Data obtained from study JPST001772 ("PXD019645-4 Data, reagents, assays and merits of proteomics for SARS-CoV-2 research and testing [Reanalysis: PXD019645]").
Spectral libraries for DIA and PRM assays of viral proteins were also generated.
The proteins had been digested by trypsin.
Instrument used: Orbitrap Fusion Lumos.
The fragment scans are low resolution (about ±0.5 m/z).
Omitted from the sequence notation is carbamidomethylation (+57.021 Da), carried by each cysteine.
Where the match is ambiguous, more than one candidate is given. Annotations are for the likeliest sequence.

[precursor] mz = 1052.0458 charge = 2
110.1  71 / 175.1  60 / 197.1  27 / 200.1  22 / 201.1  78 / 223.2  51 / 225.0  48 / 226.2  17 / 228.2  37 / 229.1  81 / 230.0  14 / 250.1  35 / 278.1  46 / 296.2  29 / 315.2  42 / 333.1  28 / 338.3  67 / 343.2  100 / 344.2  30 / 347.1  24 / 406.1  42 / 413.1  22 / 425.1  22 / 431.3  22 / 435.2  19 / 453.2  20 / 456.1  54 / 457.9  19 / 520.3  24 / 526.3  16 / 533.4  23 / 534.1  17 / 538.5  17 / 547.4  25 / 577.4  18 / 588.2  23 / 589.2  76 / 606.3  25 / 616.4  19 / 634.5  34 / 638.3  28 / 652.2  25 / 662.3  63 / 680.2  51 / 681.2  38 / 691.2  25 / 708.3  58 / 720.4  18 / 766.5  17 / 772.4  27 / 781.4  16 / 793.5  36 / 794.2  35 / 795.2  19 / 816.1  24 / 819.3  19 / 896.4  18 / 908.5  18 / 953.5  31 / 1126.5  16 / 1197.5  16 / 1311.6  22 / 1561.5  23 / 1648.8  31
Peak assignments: 175.1 -> y1; 338.3 -> y2; 708.3 -> y6; 896.4 -> y8; 953.5 -> y9; 229.1 -> b2; 343.2 -> b3; 456.1 -> b4; 680.2 -> b6; 793.5 -> b7; 533.4 -> y4-17; 526.3 -> b5-17; 662.3 -> b6-18; 1648.8 -> b17-18; 201.1 -> a2; 315.2 -> a3; 110.1 -> immonium H
Shortlist:
- DLNISHINAATGTSASLVYR, probability 99%
Modifications: none
Formula: C90H147N27O31
Theoretical neutral mass: 2102.0756 Da
Error: +0.7 ppm
Intensity explained: 42%
Backbone bonds with an ion: 10 of 19
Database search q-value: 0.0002
Order taken from the database: D1-L2, S5-H6, N8-T11, T13-S14, A15-V18